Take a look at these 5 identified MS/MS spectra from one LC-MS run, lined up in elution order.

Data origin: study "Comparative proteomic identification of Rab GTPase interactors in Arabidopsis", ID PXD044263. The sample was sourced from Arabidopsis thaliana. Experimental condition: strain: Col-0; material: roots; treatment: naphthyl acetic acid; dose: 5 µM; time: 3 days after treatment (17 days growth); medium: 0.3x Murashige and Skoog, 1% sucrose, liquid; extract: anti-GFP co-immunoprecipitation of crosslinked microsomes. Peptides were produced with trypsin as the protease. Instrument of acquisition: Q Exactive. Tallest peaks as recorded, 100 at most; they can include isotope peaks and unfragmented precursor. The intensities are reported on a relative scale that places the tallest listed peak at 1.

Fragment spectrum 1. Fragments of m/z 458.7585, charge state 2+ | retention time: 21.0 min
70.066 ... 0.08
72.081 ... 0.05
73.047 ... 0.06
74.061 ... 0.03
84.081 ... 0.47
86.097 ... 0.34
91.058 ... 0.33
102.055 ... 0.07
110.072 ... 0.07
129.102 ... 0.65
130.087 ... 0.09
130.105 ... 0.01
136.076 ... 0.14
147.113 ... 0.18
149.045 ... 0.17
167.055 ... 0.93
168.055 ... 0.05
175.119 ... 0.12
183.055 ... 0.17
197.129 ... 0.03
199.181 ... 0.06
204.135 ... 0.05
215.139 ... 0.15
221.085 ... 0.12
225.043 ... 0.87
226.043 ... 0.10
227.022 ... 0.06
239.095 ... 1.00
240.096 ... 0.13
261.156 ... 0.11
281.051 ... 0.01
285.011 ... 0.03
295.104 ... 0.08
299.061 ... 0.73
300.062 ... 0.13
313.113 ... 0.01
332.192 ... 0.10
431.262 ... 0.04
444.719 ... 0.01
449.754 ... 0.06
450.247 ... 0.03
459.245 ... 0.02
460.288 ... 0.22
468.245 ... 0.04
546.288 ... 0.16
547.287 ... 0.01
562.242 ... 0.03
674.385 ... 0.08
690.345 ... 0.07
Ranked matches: {"ELKDVAGGK": "99%"}
Peak assignments:
mz,ion
72.08,immonium V
84.08,immonium K-NH3
86.10,immonium L/I
102.06,a1
129.10,y1-H2O
130.09,y1-NH3
130.11,y1-H2O isotope
147.11,y1
204.14,y2
215.14,a2
261.16,y3
332.19,y4
431.26,y5
449.75,p-H2O 2+
450.25,p-NH3 2+
468.25,b4-H2O
546.29,y6
547.29,y6 isotope
674.39,y7

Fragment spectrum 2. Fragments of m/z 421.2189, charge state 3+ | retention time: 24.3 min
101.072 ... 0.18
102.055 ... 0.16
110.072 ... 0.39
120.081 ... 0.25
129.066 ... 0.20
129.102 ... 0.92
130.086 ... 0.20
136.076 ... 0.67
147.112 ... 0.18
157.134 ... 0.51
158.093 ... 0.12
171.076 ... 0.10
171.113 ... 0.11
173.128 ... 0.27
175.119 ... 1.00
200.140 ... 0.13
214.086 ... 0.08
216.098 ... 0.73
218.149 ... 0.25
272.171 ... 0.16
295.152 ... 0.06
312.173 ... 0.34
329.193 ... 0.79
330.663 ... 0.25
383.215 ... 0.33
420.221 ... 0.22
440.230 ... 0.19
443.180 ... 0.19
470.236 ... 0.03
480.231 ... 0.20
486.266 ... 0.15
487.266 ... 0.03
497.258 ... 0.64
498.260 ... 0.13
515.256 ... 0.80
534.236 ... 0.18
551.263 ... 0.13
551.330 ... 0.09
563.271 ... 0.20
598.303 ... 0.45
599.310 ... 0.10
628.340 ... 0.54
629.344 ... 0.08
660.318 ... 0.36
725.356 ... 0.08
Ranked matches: {"KFM[Oxidation]QLTNAHR": "99%"}
Peak assignments:
mz,ion
101.07,immonium Q
110.07,immonium H
120.08,immonium F
158.09,y1-NH3
175.12,y1
295.15,y2-NH3
312.17,y2
383.22,y3
440.23,b7 2+
480.23,y4-NH3
487.27,b4-CH4SO
497.26,y4
498.26,y4 isotope
534.24,b4-NH3
551.26,b4
598.30,y5
599.31,y5 isotope

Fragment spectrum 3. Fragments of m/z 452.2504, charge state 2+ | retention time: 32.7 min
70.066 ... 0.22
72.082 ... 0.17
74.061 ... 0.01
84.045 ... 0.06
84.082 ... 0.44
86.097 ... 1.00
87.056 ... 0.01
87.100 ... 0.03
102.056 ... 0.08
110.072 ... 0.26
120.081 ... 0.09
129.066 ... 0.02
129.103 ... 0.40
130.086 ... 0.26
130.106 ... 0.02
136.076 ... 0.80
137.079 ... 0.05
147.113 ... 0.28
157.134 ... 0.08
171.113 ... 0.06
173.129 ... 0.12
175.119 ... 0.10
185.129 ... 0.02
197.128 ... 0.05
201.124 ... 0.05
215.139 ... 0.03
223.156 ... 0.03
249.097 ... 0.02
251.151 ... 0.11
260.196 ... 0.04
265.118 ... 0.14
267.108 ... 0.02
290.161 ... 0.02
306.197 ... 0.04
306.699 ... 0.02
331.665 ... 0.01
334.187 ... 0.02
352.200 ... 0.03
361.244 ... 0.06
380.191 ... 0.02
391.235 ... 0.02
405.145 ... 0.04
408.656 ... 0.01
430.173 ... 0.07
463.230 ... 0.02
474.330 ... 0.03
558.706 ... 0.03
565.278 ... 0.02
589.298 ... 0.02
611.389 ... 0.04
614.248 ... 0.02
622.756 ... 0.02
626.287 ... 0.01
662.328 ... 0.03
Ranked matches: {"YEHLTIK": "99%"}
Peak assignments:
mz,ion
74.06,immonium T
84.05,immonium E-H2O
84.08,immonium K-NH3
86.10,immonium L/I
87.10,immonium L/I isotope
102.06,immonium E
110.07,immonium H
129.10,y1-H2O
130.09,y1-NH3
130.11,y1-H2O isotope
136.08,immonium Y
137.08,immonium Y isotope
147.11,y1
197.13,LT-H2O internal
215.14,LT internal
223.16,HL-CO internal
249.10,EH-H2O internal
251.15,HL internal
260.20,y2
265.12,a2
267.11,EH internal
306.20,y5 2+
306.70,y5 2+ isotope
334.19,HLT-H2O internal
352.20,HLT internal
361.24,y3
380.19,EHL internal
430.17,b3
474.33,y4
611.39,y5
626.29,b5-H2O

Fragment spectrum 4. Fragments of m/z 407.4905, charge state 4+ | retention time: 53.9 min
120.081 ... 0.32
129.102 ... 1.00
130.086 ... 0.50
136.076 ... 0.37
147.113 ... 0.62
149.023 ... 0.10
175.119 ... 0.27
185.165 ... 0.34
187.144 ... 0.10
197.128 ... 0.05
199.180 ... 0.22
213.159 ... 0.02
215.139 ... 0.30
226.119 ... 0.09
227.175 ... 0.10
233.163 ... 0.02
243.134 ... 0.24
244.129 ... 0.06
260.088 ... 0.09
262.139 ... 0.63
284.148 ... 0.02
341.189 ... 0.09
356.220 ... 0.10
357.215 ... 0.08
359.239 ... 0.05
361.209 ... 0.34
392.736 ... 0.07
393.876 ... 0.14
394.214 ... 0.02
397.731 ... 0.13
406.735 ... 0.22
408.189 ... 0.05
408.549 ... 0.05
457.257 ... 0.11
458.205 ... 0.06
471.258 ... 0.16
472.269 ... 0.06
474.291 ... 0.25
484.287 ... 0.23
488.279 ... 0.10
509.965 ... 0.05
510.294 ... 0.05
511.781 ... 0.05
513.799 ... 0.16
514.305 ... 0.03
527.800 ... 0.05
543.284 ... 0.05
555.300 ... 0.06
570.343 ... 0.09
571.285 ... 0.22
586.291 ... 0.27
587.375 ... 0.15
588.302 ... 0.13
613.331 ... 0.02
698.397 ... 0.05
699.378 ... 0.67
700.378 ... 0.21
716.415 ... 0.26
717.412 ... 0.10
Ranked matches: {"VLDRGEKIELLVDK": "99%"}
Peak assignments:
mz,ion
129.10,y1-H2O
130.09,y1-NH3
147.11,y1
185.17,a2
199.18,LL-CO internal
213.16,b2
215.14,IE-CO internal
227.18,LL internal
243.13,IE internal
244.13,y2-H2O
262.14,y2
356.22,IEL internal
361.21,y3
472.27,y12 3+
474.29,y4
484.29,b4
509.97,y13 3+
511.78,b9-H2O 2+
570.34,y5-NH3
587.38,y5
716.42,y6

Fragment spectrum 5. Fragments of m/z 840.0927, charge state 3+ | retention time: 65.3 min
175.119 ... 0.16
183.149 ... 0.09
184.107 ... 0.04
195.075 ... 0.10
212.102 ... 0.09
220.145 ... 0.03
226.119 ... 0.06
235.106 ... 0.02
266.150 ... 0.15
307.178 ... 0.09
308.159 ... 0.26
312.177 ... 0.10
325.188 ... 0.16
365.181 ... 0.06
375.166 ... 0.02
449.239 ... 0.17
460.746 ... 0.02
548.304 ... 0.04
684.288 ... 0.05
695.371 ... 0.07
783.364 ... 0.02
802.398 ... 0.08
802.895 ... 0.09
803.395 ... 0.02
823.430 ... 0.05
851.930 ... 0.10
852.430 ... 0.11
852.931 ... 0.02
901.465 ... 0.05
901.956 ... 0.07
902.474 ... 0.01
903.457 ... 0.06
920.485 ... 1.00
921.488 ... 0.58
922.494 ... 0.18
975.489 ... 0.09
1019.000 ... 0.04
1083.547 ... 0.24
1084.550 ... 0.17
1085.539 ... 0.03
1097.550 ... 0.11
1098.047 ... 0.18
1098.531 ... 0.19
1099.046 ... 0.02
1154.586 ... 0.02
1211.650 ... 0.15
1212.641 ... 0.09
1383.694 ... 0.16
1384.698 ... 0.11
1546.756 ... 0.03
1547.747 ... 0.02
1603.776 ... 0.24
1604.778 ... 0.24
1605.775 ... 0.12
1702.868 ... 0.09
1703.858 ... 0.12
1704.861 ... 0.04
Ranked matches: {"NPLGTSFVVGYGDKYPQFVHHR": "99%"}
Peak assignments:
mz,ion
175.12,y1
184.11,a2
195.08,b2-NH3
212.10,b2
226.12,PQ internal
235.11,SF internal
307.18,b3-H2O
308.16,b3-NH3
312.18,y2
325.19,b3
365.18,b4-NH3
449.24,y3
460.75,y7 2+
548.30,y4
695.37,y5
802.40,y13 2+
802.90,y13 2+ isotope
803.40,y13 2+ 2nd isotope
823.43,y6
851.93,y14 2+
852.43,y14 2+ isotope
852.93,y14 2+ 2nd isotope
901.47,y15 2+
903.46,y7-NH3
920.49,y7
921.49,y7 isotope
922.49,y7 2nd isotope
1083.55,y8
1084.55,y8 isotope
1097.55,y19 2+
1098.05,y19 2+ isotope
1211.65,y9
1383.69,y11
1384.70,y11 isotope
1546.76,y12
1547.75,y12 isotope
1603.78,y13
1604.78,y13 isotope
1605.78,y13 2nd isotope
1702.87,y14
1703.86,y14 isotope
1704.86,y14 2nd isotope